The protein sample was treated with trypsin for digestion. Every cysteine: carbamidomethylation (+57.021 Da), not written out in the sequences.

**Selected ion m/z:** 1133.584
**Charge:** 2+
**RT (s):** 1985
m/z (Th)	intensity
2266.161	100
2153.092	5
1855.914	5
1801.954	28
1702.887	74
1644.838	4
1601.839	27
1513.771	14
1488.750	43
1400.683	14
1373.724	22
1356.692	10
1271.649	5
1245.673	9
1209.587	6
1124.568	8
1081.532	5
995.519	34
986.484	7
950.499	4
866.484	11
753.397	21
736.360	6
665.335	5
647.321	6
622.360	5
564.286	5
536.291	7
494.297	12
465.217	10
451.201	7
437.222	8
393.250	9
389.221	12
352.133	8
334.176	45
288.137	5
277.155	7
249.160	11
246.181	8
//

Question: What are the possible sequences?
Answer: LYGMVTLDQIHEIMQTFVK, almost certain

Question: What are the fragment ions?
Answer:
246.181 y2
249.160 a2
277.155 b2
288.137 internal-GMV
334.176 b3
352.133 internal-YGM
393.250 y3
437.222 a4
451.201 internal-YGMV
465.217 b4
494.297 y4
536.291 a5
564.286 b5
622.360 y5
647.321 b6-H2O
665.335 b6
753.397 y6
866.484 y7
995.519 y8
1124.568 precursor-H2O²⁺
1245.673 y10
1271.649 b11
1356.692 y11-NH3
1373.724 y11
1400.683 b12
1488.750 y12
1513.771 b13
1601.839 y13
1702.887 y14
1801.954 y15
1855.914 b16-H2O
2153.092 y18
2266.161 precursor

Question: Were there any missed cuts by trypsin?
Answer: None present.

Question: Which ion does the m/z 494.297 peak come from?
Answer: Peak at m/z 494.297, assigned y4: the last 4 residues (TFVK), charge 1+.

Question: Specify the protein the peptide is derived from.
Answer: 3-dehydroquinate dehydratase (aroQ, Q48255, Helicobacter pylori), residues 21 to 39.